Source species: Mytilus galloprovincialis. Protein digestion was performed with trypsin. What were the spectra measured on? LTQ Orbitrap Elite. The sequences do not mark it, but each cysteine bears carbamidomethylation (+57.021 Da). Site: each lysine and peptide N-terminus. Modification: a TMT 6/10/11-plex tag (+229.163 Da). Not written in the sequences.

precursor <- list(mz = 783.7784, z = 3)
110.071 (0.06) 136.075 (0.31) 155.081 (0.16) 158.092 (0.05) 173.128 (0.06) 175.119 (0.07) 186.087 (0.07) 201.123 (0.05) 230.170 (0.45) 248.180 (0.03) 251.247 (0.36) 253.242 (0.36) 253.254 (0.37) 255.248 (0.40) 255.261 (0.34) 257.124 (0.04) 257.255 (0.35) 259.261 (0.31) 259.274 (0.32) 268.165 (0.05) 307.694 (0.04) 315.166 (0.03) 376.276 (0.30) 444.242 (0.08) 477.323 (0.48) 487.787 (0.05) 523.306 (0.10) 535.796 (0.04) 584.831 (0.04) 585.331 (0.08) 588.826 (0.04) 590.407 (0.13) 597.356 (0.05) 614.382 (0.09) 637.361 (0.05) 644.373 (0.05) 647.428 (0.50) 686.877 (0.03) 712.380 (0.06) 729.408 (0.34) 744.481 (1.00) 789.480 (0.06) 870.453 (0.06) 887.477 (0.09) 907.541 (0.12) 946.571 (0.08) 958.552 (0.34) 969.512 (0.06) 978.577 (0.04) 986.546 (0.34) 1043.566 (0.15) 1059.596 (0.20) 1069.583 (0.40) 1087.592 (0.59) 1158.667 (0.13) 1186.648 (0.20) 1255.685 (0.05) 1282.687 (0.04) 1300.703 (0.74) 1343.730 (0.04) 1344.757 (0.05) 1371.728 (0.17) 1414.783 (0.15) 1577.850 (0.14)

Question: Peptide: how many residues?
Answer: A total of 18 residues.

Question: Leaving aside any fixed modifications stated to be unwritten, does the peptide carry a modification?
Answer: Nope.

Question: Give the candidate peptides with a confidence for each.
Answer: RLDDTGVTVNAAYPGITK
How sure: confident, 99%

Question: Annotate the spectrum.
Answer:
136.08: imm(Y)
155.08: PG internal
158.09: NA-CO internal
173.13: VT-CO internal
186.09: NA internal
201.12: VT internal
230.17: cleaved tag
257.12: NAA internal
268.17: PGI internal
307.69: b3^2+
315.17: TVN internal
376.28: y1
444.24: b6^2+
477.32: y2
584.83: b9-H2O^2+
590.41: y3
597.36: b3-NH3
614.38: b3
647.43: y4
712.38: b4-NH3
729.41: b4
744.48: y5
870.45: b6-NH3
887.48: b6
907.54: y6
958.55: a7
969.51: b7-NH3
978.58: y7
986.55: b7
1059.60: a8
1069.58: b8-H2O
1087.59: b8
1282.69: b10-H2O
1300.70: b10